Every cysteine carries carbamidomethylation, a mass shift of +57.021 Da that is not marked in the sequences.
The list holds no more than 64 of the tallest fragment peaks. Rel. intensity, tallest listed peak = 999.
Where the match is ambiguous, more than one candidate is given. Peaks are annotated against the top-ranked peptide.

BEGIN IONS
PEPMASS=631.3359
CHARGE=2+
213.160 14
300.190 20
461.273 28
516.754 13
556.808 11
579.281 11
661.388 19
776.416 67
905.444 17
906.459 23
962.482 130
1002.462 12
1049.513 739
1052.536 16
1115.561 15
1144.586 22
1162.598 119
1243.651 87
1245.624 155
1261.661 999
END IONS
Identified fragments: 461.273 (y4); 661.388 (y5 +K(+72.02)); 776.416 (y6 +D); 962.482 (y8 +GE); 1049.513 (y9 +S); 1162.598 (y10 +L); 213.160 (b2 +VL); 300.190 (b3 +S); 1115.561 (b10); 1144.586 (y10-H2O); 1261.661 (precursor)
Possible peptides:
1) VLSGEDK(+72.02)SNIK, 90%
Modifications: lactylation on K7
Elemental formula: C53H92N14O21
Share of listed intensity explained: 86%
Bonds covered: 7 of 10
Order not shown by the fragments: G4-E5, S8-I10

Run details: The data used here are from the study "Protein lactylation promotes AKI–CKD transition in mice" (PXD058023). The analysed material came from Mus musculus. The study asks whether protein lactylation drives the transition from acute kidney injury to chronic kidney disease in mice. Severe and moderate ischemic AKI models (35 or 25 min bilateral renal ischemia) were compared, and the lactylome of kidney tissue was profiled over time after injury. Sample details: material: kidney. The proteins underwent trypsin digestion. The mass spectrometer was timsTOF Pro. Where isotope peaks gave a fragment's charge, it was converted to its singly charged m/z.